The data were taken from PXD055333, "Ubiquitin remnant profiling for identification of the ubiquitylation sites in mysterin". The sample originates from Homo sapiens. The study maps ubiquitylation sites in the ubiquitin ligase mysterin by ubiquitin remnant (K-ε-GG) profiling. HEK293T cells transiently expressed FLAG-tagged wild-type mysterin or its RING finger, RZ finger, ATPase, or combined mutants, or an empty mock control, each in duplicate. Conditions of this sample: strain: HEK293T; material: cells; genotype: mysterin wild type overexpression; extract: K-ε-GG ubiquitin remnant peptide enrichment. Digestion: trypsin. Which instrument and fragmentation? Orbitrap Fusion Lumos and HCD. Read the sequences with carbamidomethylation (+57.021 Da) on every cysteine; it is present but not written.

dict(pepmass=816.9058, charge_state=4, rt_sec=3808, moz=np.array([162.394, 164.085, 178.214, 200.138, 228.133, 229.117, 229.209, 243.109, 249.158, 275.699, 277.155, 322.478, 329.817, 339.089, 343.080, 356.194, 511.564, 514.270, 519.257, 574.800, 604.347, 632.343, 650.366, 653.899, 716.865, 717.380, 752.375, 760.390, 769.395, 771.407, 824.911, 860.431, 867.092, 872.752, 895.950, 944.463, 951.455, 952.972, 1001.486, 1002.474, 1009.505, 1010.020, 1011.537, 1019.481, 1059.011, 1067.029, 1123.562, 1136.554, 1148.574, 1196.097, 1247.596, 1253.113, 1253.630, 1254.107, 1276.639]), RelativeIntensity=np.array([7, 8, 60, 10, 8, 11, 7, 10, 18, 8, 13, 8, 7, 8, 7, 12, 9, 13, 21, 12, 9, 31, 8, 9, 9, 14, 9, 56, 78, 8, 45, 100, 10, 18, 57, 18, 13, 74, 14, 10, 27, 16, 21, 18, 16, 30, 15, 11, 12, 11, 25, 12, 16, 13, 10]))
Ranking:
* IYQNIQDGSLDLNAAESGVQHK[GG]PSAPQGGR (confidence 99%)
Backbone bonds with an ion: 17 of 29
From protein: Ras-related protein Rab-14 (RAB14, P61106)
Taxon: Homo sapiens
Measured neutral mass: 3263.594 Da
Residues whose order the peaks leave open: I1-Y2, Q3-N4, D7-S9, E16-S17, G18-V19, P23-A25, P26-R30
Explained peaks: y(16)++ at 860.431; y(8)+ at 769.395; y(18)++ at 952.972; y(17)++ at 895.950; b(6)+ at 760.390; y(15)++ at 824.911; b(5)+ at 632.343; y(20)++ at 1067.029; y(19)++ at 1009.505; b(11)+ at 1247.596; b(4)+ at 519.257; y(9)+ at 1011.537; a(2)+ at 249.158; b(9)+ at 1019.481; y(18)-NH3++ at 944.463; y(21)++ at 1123.562; b(9)-H2O+ at 1001.486; y(5)+ at 514.270; b(2)+ at 277.155; y(10)++ at 574.800; int(QNI) at 356.194; y(24)++ at 1253.113; y(10)+ at 1148.574; int(LD) at 229.117; int(QN) at 243.109; int(NI-CO) at 200.138; y(11)+ at 1276.639; y(13)++ at 716.865; y(8)-NH3+ at 752.375; a(5)+ at 604.347; int(NI) at 228.133